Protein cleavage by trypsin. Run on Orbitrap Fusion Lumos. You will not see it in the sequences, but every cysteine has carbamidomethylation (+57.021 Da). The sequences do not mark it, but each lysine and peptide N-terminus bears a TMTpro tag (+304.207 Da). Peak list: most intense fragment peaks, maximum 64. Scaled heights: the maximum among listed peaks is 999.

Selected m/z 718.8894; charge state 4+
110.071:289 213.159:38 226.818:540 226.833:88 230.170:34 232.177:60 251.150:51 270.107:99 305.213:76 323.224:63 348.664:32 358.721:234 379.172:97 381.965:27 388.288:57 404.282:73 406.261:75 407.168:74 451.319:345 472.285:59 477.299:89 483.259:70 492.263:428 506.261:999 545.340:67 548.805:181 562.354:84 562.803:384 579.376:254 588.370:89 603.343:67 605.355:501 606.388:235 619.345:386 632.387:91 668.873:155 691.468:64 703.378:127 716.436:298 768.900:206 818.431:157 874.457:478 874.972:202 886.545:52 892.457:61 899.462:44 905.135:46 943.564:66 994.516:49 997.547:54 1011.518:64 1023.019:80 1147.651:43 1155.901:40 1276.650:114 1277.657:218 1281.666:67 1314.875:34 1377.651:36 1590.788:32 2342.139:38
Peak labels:
* 451.319 = y1
* 579.376 = y2
* 716.436 = y3
* 358.721 = y3 2+
* 886.545 = y5
* 943.564 = y6
* 472.285 = y6 2+
* 1147.651 = y8
* 703.378 = y11 2+
* 768.900 = y12 2+
* 818.431 = y13 2+
* 874.972 = y14 2+
* 406.261 = b1
* 477.299 = b2
* 605.355 = b3
* 874.457 = b6
* 1011.518 = b7
* 506.261 = b7 2+
* 562.803 = b8 2+
* 619.345 = b9 2+
* 668.873 = b10 2+
* 562.354 = y2-NH3
* 213.159 = int(LV)
* 251.150 = int(HI)
* 270.107 = int(PGD)
* 407.168 = int(PGDH)
* 110.071 = immonium H
* 305.213 = tag ion
Possible identities:
  TAQPGDHILVMSNGGFGGIHQK: 0.99
Modified residues: only the fixed ones | Theoretical neutral mass: 2871.5311 Da | Error: -0.9 ppm | Matched intensity: 64% | Bond coverage: 15 of 21